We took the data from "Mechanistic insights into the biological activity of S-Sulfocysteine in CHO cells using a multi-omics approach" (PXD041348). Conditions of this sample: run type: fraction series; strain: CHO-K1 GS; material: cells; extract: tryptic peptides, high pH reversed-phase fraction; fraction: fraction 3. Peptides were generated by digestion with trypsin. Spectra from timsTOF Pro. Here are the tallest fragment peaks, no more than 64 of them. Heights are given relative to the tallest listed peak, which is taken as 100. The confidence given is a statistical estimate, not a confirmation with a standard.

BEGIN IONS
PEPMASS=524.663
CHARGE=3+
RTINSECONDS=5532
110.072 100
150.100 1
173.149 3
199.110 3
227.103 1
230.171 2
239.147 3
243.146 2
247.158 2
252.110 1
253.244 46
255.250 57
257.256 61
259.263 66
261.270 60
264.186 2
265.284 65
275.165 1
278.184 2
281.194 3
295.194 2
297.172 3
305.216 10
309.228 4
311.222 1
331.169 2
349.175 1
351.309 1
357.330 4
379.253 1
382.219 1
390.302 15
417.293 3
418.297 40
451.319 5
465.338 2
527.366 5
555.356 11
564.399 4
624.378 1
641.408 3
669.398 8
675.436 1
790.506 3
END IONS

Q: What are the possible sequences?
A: (tmtpro)-LHNIPELK(tmtpro) [near certain, 98%]

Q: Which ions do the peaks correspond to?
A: immonium H = 110.072 | b2++ = 278.184 | tag ion = 305.216 | a1 = 390.302 | b1 = 418.297 | y1 = 451.319 | a2 = 527.366 | b2 = 555.356 | y2 = 564.399 | a3 = 641.408 | b3 = 669.398 | y3-H2O = 675.436

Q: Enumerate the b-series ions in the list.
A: b1, b2 and b3.

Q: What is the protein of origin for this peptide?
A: TBC1 domain family member 17 (I79_019298, G3I717), residues 297 to 304; it is shared, with other genes numbering 2.